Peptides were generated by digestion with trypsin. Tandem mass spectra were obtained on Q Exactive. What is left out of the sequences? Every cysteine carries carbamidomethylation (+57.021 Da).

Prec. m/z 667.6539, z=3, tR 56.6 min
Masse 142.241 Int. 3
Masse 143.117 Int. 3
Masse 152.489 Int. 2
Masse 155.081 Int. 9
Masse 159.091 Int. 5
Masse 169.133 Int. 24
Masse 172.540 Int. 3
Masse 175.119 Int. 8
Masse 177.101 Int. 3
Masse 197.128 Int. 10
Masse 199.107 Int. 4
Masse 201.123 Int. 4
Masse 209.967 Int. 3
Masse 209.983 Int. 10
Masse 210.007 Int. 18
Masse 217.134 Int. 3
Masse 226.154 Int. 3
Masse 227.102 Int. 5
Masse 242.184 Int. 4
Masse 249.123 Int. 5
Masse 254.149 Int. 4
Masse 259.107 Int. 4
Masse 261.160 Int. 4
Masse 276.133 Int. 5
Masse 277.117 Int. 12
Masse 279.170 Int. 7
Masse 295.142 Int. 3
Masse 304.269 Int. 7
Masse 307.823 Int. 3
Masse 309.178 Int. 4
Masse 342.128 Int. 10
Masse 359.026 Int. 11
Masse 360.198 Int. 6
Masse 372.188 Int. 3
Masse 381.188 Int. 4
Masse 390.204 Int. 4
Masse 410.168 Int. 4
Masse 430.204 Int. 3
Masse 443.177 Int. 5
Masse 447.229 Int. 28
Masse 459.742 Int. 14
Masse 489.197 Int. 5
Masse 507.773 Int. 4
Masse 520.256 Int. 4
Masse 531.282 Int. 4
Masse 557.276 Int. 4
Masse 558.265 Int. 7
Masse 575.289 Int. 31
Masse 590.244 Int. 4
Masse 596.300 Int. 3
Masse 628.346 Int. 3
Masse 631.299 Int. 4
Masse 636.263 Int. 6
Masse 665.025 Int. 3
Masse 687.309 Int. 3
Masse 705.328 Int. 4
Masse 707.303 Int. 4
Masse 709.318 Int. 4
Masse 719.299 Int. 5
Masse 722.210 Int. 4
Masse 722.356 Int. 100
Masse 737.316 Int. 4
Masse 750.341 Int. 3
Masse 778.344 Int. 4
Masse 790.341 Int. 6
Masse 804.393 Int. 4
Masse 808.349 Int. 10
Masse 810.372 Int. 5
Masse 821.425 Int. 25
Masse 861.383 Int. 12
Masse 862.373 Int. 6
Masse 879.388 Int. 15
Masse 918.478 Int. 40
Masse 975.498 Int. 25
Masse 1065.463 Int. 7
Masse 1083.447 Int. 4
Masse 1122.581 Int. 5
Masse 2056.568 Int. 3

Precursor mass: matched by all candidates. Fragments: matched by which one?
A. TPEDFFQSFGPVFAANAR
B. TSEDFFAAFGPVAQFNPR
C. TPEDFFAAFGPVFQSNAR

TPEDFFAAFGPVFQSNAR, labeled C. Tally of matched b and y ions: 6 for A, 1 for B and 15 for C.

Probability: 99%
Fragment assignments: y6 at 722.356, y8 at 918.478, y5 at 575.289, y4 at 447.229, y9 at 975.498, y7 at 821.425, internal-PV-CO at 169.133, b8 at 879.388, y8^2 at 459.742, b8-H2O at 861.383, internal-PV at 197.128, internal-PED at 342.128, b7 at 808.349, internal-GP at 155.081, y1 at 175.119, b10-H2O at 1065.463, y5-NH3 at 558.265, internal-PEDFF at 636.263, y3 at 360.198, b7-H2O at 790.341, internal-FQ at 276.133, b4 at 443.177, internal-PEDF at 489.197, b6-H2O at 719.299, internal-PE at 227.102, b5 at 590.244, internal-PEDFFA at 707.303, y6-NH3 at 705.328, b6 at 737.316, y7-NH3 at 804.393, internal-GPV at 254.149, a6 at 709.318, b2 at 199.107, y5-H2O at 557.276, internal-DFF at 410.168, y4-NH3 at 430.204, internal-FF at 295.142